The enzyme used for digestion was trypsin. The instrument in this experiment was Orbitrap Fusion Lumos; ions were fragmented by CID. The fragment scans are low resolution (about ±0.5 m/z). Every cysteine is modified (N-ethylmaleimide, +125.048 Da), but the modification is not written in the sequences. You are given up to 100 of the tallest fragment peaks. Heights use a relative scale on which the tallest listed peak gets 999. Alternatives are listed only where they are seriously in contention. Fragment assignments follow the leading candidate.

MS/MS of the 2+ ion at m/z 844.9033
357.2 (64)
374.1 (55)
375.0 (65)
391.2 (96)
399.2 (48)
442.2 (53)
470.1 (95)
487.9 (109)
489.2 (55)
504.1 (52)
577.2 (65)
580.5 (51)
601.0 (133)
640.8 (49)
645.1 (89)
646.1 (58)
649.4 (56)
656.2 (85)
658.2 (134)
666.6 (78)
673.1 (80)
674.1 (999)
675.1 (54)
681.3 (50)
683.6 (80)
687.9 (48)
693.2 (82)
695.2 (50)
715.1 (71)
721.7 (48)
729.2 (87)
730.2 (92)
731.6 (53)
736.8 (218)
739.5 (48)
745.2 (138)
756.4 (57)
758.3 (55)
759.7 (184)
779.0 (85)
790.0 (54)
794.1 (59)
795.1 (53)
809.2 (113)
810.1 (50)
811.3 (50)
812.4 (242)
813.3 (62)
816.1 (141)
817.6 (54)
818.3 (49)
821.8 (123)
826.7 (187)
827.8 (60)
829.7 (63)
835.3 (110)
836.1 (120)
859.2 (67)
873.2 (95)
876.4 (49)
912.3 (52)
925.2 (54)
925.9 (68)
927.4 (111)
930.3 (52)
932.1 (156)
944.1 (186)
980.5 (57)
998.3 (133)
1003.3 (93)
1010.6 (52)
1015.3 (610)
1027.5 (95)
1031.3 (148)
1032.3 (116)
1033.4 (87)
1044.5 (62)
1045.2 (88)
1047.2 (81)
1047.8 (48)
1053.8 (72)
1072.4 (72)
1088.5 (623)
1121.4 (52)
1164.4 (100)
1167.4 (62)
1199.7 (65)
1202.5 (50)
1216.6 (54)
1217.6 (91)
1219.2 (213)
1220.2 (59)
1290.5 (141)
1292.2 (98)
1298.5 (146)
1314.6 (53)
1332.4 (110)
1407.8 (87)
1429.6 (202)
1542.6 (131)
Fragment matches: y6 (674.1), y11 (1088.5), b11 (1015.3), y12 (1219.2), b15 (1429.6), b10 (944.1), y15++ (759.7), y10 (1031.3), b14 (1298.5), y13 (1290.5), y7 (745.2), b7 (658.2), b11-NH3 (998.3), b6 (601.0), b16 (1542.6), prec-H2O++ (836.1), y10 M+1 (1032.3), b10-NH3 (927.4), y9++ (487.9), y3 (391.2), b5 (470.1), y6-H2O (656.2), y8 (859.2), y5 (577.2), y12 M+1 (1220.2), y3-NH3 (374.1), y6 M+1 (675.1), a5 (442.2), b4 (399.2)
Assignment: VALDAMGGDNAPGEMIK
Probability correct: 99%
Close rivals: nothing close
Chemical formula: C70H117N19O25S2
Calculated monoisotopic mass: 1687.7909 Da
Precursor mass error: +0.7 ppm
Intensity explained: 49%
Backbone bonds with an ion: 13 of 16
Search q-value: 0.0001
Observed mass: 1687.792 Da